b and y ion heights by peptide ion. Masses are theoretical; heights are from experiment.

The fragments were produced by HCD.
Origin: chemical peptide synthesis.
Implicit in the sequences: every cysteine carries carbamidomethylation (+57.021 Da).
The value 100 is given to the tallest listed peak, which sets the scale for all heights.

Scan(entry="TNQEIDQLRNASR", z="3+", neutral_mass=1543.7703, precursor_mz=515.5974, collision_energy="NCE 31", mzs=np.array([175.119, 216.098, 302.170, 333.188, 344.156, 358.712, 422.741, 447.231, 480.254, 536.797, 601.318, 665.347, 722.369]), intensities=np.array([5, 22, 1, 1, 5, 6, 38, 4, 56, 87, 84, 100, 15]), annotation=["y1", "b2", "y5(2+)", "y3", "b3", "y6(2+)", "y7(2+)", "y4", "y8(2+)", "y9(2+)", "y10(2+)", "y11(2+)", "y12(2+)"])

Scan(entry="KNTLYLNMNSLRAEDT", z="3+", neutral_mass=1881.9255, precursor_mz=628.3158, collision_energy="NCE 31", mzs=np.array([120.066, 235.092, 243.145, 344.193, 364.135, 367.216, 424.237, 435.172, 453.220, 457.277, 489.758, 518.740, 590.295, 591.273, 620.340, 704.357, 724.888, 733.424, 760.406, 791.389, 824.927, 847.467, 882.441, 905.432, 978.508, 1036.473, 1092.551, 1150.516]), intensities=np.array([81, 47, 19, 9, 2, 4, 3, 3, 3, 42, 9, 4, 6, 39, 100, 48, 15, 60, 4, 95, 23, 67, 28, 100, 15, 28, 4, 15]), annotation=["y1", "y2", "b2", "b3", "y3", "b6(2+)", "b7(2+)", "y4", "y8(2+)", "b4", "b8(2+)", "y9(2+)", "b10(2+)", "y5", "b5", "y6", "b12(2+)", "b6", "b13(2+)", "y7", "b14(2+)", "b7", "b15(2+)", "y8", "b8", "y9", "b9", "y10"])

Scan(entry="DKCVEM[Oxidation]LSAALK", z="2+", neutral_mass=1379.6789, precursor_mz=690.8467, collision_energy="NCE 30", mzs=np.array([147.113, 244.129, 260.197, 331.234, 402.271, 404.160, 489.303, 490.215, 503.228, 525.733, 569.286, 602.387, 632.271, 633.333, 749.423, 878.465, 892.390, 977.534, 979.422, 1050.459, 1121.497, 1137.564, 1234.581]), intensities=np.array([100, 53, 30, 18, 14, 65, 25, 3, 47, 4, 21, 17, 13, 43, 28, 75, 10, 60, 9, 4, 34, 100, 15]), annotation=["y1", "b2", "y2", "y3", "y4", "b3", "y5", "b8(2+)", "b4", "b9(2+)", "y10(2+)", "y6", "b5", "y11(2+)", "y7", "y8", "b7", "y9", "b8", "b9", "b10", "y10", "b11"])

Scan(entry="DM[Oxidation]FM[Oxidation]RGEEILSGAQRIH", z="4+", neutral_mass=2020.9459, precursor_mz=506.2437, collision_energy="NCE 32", mzs=np.array([156.077, 263.070, 269.161, 277.164, 312.682, 341.193, 357.141, 384.709, 410.138, 425.262, 441.251, 450.173, 489.267, 497.793, 514.694, 538.279, 553.320, 562.315, 587.302, 624.358, 681.379, 768.411, 881.495, 1028.381]), intensities=np.array([100, 44, 8, 5, 12, 31, 2, 74, 5, 14, 53, 3, 9, 8, 13, 12, 39, 12, 35, 15, 56, 98, 19, 10]), annotation=["y1", "b2", "y2", "y4(2+)", "y5(2+)", "y6(2+)", "b5(2+)", "y7(2+)", "b3", "y3", "y8(2+)", "b7(2+)", "y13(3+)", "y9(2+)", "b8(2+)", "y14(3+)", "y4", "y10(2+)", "y15(3+)", "y5", "y6", "y7", "y8", "b8"])

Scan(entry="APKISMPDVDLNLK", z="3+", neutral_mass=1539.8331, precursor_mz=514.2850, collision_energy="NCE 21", mzs=np.array([147.113, 169.097, 260.197, 297.192, 301.679, 314.678, 351.213, 363.204, 374.240, 410.276, 420.718, 457.253, 470.252, 487.324, 497.308, 522.773, 527.766, 602.351, 628.349, 686.879, 701.419, 735.405, 816.446, 840.428, 913.499]), intensities=np.array([1, 1, 1, 1, 1, 6, 6, 2, 2, 1, 14, 100, 7, 7, 7, 2, 4, 30, 49, 5, 16, 5, 15, 13, 25]), annotation=["y1", "b2", "y2", "b3", "y5(2+)", "b6(2+)", "y6(2+)", "b7(2+)", "y3", "b4", "b8(2+)", "y8(2+)", "b9(2+)", "y4", "b5", "y9(2+)", "b10(2+)", "y5", "b6", "y12(2+)", "y6", "y13(2+)", "y7", "b8", "y8"])

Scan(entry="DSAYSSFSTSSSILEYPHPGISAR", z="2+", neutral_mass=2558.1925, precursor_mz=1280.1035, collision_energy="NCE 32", mzs=np.array([175.119, 274.103, 333.188, 437.167, 503.294, 524.199, 600.346, 737.405, 834.458, 845.331, 901.458, 997.521, 1126.564, 1222.590, 1239.648, 1352.732, 1439.764, 1526.796, 1562.686, 1613.828, 1714.876, 1801.908]), intensities=np.array([8, 12, 10, 12, 4, 6, 100, 10, 93, 4, 6, 41, 28, 6, 31, 10, 15, 14, 5, 17, 9, 12]), annotation=["y1", "b3", "y3", "b4", "y5", "b5", "y6", "y7", "y8", "b8", "y17(2+)", "y9", "y10", "y23(2+)", "y11", "y12", "y13", "y14", "b15", "y15", "y16", "y17"])

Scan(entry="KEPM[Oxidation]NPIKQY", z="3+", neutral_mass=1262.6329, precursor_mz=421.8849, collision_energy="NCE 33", mzs=np.array([182.081, 219.621, 251.620, 258.145, 308.642, 310.140, 324.689, 355.198, 413.710, 438.235, 502.233, 551.319, 616.276, 648.372, 762.414, 826.413, 954.508]), intensities=np.array([100, 8, 6, 28, 4, 33, 59, 90, 4, 93, 57, 25, 40, 51, 6, 6, 5]), annotation=["y1", "y3(2+)", "b4(2+)", "b2", "b5(2+)", "y2", "y5(2+)", "b3", "b7(2+)", "y3", "b4", "y4", "b5", "y5", "y6", "b7", "b8"])

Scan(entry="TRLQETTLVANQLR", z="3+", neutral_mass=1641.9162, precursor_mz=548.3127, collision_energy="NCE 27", mzs=np.array([175.119, 250.153, 258.156, 265.656, 288.203, 301.174, 314.674, 350.709, 365.198, 371.240, 415.722, 416.262, 457.775, 472.264, 499.299, 508.298, 521.798, 530.305, 557.317, 601.342, 628.341, 678.367, 700.410, 729.389, 813.494, 830.437, 914.542, 943.521, 1015.589, 1042.589, 1113.626]), intensities=np.array([10, 1, 2, 1, 7, 4, 3, 9, 3, 1, 8, 6, 1, 10, 6, 1, 5, 41, 1, 100, 10, 2, 61, 7, 14, 28, 5, 30, 1, 4, 1]), annotation=["y1", "b4(2+)", "b2", "y4(2+)", "y2", "y5(2+)", "b5(2+)", "y6(2+)", "b6(2+)", "b3", "b7(2+)", "y3", "y8(2+)", "b8(2+)", "b4", "y9(2+)", "b9(2+)", "y4", "b10(2+)", "y5", "b5", "b12(2+)", "y6", "b6", "y7", "b7", "y8", "b8", "y9", "b9", "b10"])

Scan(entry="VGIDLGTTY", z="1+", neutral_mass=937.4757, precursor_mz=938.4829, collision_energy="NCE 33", mzs=np.array([157.097, 182.081, 270.181, 283.129, 384.177, 385.208, 498.292, 554.282, 555.314, 656.361, 669.309, 757.409]), intensities=np.array([6, 5, 11, 22, 5, 100, 12, 9, 10, 5, 2, 8]), annotation=["b2", "y1", "b3", "y2", "y3", "b4", "b5", "y5", "b6", "b7", "y6", "b8"])

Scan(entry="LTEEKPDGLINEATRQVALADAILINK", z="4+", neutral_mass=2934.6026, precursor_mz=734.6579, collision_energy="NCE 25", mzs=np.array([147.113, 215.139, 244.166, 261.156, 300.708, 301.163, 336.226, 374.240, 393.740, 429.258, 473.224, 485.800, 487.324, 492.256, 521.319, 548.798, 556.625, 599.311, 600.408, 601.319, 605.819, 614.014, 632.334, 651.709, 656.013, 670.341, 671.445, 693.708, 705.859, 712.933, 717.387, 755.729, 756.383, 763.457, 779.408, 786.472, 798.975, 813.399, 817.103, 834.434, 857.509, 863.497, 864.817, 870.420, 898.463, 907.831, 920.518, 941.513, 947.997, 970.593, 977.060, 983.504, 983.516, 1040.058, 1041.630, 1075.576, 1096.589, 1133.090, 1168.153, 1168.608, 1225.150]), intensities=np.array([6, 20, 1, 18, 3, 2, 2, 21, 3, 9, 5, 8, 34, 9, 2, 11, 2, 25, 27, 2, 8, 2, 28, 2, 44, 11, 22, 17, 3, 2, 13, 7, 8, 8, 11, 63, 25, 2, 5, 7, 47, 14, 4, 8, 27, 24, 49, 15, 27, 20, 5, 100, 100, 23, 13, 4, 8, 5, 2, 13, 4]), annotation=["y1", "b2", "y4(2+)", "y2", "y5(2+)", "b5(2+)", "y6(2+)", "y3", "y7(2+)", "y8(2+)", "b4", "y9(2+)", "y4", "b9(2+)", "y10(2+)", "b10(2+)", "b15(3+)", "b16(3+)", "y5", "b5", "b11(2+)", "y17(3+)", "b17(3+)", "y18(3+)", "b18(3+)", "b12(2+)", "y6", "b19(3+)", "b13(2+)", "y13(2+)", "b20(3+)", "b21(3+)", "b14(2+)", "y14(2+)", "b22(3+)", "y7", "y15(2+)", "b7", "b23(3+)", "b15(2+)", "y8", "y16(2+)", "y24(3+)", "b8", "b16(2+)", "y25(3+)", "y17(2+)", "y26(3+)", "b17(2+)", "y9", "y18(2+)", "b9", "b18(2+)", "b19(2+)", "y10", "b20(2+)", "b10", "b21(2+)", "y22(2+)", "b22(2+)", "b23(2+)"])

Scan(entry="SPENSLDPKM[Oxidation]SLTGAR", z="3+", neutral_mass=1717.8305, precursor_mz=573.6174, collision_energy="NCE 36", mzs=np.array([175.119, 185.092, 246.156, 303.178, 314.135, 404.225, 428.178, 440.239, 488.766, 515.210, 517.309, 546.279, 604.341, 646.337, 703.359, 743.321, 751.377, 767.880, 879.472, 976.524, 1091.551]), intensities=np.array([11, 23, 1, 8, 13, 25, 15, 27, 100, 8, 11, 1, 57, 4, 5, 18, 53, 4, 8, 18, 5]), annotation=["y1", "b2", "y2", "y3", "b3", "y4", "b4", "y8(2+)", "y9(2+)", "b5", "y5", "y10(2+)", "y6", "y12(2+)", "y13(2+)", "b7", "y7", "y14(2+)", "y8", "y9", "y10"])